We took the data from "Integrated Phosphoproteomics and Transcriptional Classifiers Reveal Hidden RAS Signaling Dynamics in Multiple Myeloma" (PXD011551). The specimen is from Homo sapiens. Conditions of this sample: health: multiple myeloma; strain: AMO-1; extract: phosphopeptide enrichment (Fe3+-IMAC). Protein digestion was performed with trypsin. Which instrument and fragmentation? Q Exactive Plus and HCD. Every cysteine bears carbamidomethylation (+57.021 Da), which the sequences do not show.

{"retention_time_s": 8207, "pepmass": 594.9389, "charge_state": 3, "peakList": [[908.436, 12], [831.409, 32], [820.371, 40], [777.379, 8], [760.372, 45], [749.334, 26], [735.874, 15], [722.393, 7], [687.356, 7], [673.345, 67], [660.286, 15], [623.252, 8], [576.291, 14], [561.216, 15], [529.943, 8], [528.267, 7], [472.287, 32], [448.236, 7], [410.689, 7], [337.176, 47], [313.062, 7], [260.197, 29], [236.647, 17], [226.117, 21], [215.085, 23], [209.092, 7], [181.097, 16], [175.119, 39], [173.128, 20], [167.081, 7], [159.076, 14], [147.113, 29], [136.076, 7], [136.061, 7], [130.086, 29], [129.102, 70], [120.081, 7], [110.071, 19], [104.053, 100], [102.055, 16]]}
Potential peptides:
- MT(ph)PSKIHMQEMELK [90%]
Modifications: phosphorylation on T2 | Elemental formula: C72H124N19O25PS3 | Monoisotopic mass: 1781.7916 Da | Organism: Homo sapiens
Annotation: 147.113 [y1+]; 260.197 [y2+]; 777.379 [y6+]; 908.436 [y7+]; 687.356 [y11++]; 735.874 [y12++]; 313.062 [b2+]; 129.102 [y1-H2O+]; 130.086 [y1-NH3+]; 215.085 [b2-H3PO4+]; 623.252 [b10-H2O++]; 102.055 [imm. E]; 104.053 [imm. M]; 110.071 [imm. H]